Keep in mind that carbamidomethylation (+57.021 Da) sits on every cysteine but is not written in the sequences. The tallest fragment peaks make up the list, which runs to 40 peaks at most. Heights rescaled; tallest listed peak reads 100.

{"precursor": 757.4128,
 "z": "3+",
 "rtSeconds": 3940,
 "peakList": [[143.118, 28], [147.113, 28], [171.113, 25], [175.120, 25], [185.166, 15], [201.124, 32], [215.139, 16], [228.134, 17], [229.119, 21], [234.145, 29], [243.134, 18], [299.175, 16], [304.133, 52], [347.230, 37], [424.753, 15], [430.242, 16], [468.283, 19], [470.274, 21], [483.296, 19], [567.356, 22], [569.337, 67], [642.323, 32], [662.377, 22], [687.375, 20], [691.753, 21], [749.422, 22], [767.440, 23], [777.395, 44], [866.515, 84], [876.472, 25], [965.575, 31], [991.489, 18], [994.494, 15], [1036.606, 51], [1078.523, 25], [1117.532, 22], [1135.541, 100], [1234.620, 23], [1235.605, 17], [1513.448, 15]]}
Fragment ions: 143.118 -> internal VA-CO; 147.113 -> y1; 171.113 -> internal VA; 201.124 -> internal TV; 215.139 -> y4-NH3++; 228.134 -> internal AVG; 234.145 -> y2; 347.230 -> y3; 424.753 -> b8-H2O++; 468.283 -> internal PTVVA; 470.274 -> b4; 483.296 -> b9++; 569.337 -> b5; 662.377 -> y6; 749.422 -> b7-H2O; 767.440 -> b7; 777.395 -> y7; 866.515 -> b8; 876.472 -> y8; 965.575 -> b9; 991.489 -> y9; 1036.606 -> b10; 1078.523 -> y10; 1117.532 -> y11-H2O; 1135.541 -> y11; 1234.620 -> y12
Likeliest peptide: KQNVVPTVVAVGSDVDTDVLSK
Est. probability: 99%
Modifications: none
Elemental formula: C98H168N26O35
Explained intensity: 74%
Bond coverage: 15 of 21
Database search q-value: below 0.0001
Precursor neutral mass: 2269.217 Da
Residues whose order the peaks leave open: K1-V4, P6-T7, T17-V19

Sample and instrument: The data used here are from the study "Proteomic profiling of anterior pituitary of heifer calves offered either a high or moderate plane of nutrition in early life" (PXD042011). Sample origin: Bos taurus. Enzyme used for proteolysis: trypsin. Mass spectrometer: Q Exactive HF. Fragmentation method: HCD.